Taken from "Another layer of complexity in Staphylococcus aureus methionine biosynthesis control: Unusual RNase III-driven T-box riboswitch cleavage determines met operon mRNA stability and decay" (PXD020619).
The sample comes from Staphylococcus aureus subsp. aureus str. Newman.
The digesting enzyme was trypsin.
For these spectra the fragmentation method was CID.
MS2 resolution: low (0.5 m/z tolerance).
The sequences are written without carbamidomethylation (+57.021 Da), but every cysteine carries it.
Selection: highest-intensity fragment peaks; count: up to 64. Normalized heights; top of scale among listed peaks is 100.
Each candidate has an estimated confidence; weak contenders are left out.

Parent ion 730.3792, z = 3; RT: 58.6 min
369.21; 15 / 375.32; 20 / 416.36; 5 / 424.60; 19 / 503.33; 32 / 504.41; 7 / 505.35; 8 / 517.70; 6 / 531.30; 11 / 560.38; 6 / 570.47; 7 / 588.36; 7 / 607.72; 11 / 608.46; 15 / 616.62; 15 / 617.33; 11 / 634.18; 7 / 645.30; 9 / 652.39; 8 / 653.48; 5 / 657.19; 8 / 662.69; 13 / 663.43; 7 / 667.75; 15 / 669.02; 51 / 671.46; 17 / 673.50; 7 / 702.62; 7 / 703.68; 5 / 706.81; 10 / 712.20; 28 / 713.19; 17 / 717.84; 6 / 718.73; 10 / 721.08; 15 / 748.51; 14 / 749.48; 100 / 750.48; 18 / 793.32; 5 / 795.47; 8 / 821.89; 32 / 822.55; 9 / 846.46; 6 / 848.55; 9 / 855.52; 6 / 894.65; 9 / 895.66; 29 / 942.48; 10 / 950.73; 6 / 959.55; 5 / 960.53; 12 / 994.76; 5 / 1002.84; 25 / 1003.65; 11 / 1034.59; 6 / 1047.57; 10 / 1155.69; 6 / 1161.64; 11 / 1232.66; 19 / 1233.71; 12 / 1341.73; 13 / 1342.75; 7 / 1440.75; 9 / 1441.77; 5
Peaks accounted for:
- y3 +PSR[+10.0083], 369.21
- y4 +K[+8.0142], 505.35
- y5 +F, 652.39
- y6 +P, 749.48
- y6 2+, 375.32
- y7 +V, 848.55
- y9 +GE, 1034.59
- y12 2+ +GNE, 667.75
- y14 2+ +K[+8.0142]D, 793.32
- y15 2+ +G, 821.89
- y16 2+ +F, 895.66
- y19 3+ +LSQ, 706.81
- b8, 855.52
- b11 +GNE, 1155.69
- b13 +GE, 1341.73
- b13 2+, 671.46
- b14 +V, 1440.75
- b14 2+, 721.08
- y8-NH3, 960.53
- y18 3+ or b19 3+, 669.02
- y18 2+ or b19 2+, 1002.84
- y6 M+1, 750.48
- b13 M+1, 1342.75
- b14 M+1, 1441.77
Peptide call: ALSQFGK[+8.0142]DGNEGEVPFK[+8.0142]PSR[+10.0083] [99%]
Modifications: a heavy SILAC label on K7, a heavy SILAC label on K17 and a heavy SILAC label on R20
Elemental formula: C77[13C]18H147N19[15N]8O31
Intensity explained: 51%
Cleavages seen: 11 of 19
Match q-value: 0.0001
Organism: Staphylococcus aureus